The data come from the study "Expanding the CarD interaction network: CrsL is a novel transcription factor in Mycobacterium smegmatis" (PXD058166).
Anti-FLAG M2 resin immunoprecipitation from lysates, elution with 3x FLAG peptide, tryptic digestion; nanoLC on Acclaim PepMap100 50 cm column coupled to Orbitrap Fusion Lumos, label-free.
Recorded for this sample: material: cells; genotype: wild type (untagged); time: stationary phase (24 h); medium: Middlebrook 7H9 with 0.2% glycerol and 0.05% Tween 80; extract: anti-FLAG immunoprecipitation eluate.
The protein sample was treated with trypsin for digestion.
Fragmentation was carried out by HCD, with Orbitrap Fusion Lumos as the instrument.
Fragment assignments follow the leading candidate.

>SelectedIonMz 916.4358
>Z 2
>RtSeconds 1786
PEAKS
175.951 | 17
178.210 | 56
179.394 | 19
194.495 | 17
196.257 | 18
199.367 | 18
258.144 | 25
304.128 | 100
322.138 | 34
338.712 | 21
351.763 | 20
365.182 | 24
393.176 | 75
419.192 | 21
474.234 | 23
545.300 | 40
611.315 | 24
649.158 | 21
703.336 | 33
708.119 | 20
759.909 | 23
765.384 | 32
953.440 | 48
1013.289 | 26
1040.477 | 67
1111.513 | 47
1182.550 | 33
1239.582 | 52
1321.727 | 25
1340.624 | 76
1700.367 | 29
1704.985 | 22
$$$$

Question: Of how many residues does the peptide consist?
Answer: Residues: 19.

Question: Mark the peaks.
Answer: 258.144 -> y2-NH3, 304.128 -> b3-H2O, 322.138 -> b3, 365.182 -> a4, 393.176 -> b4, 474.234 -> b5-H2O, 545.300 -> y5, 703.336 -> b8-H2O, 765.384 -> y7, 953.440 -> y9, 1040.477 -> y10, 1111.513 -> y11, 1182.550 -> y12, 1239.582 -> y13, 1340.624 -> y14

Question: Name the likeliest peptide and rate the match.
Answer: GTYAVTGAASGMGYQAAQK
P(correct): 99%
Not ruled out: none

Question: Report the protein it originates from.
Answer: 3-alpha-hydroxysteroid dehydrogenase (MSMEG_3704, A0QYL7), residues 19 to 37.

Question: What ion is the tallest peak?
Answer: The peak at m/z 304.128 comes from b3-H2O, that is, the first 3 residues (GTY), charge 1+ after loss of water.

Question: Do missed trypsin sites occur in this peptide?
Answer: It has none.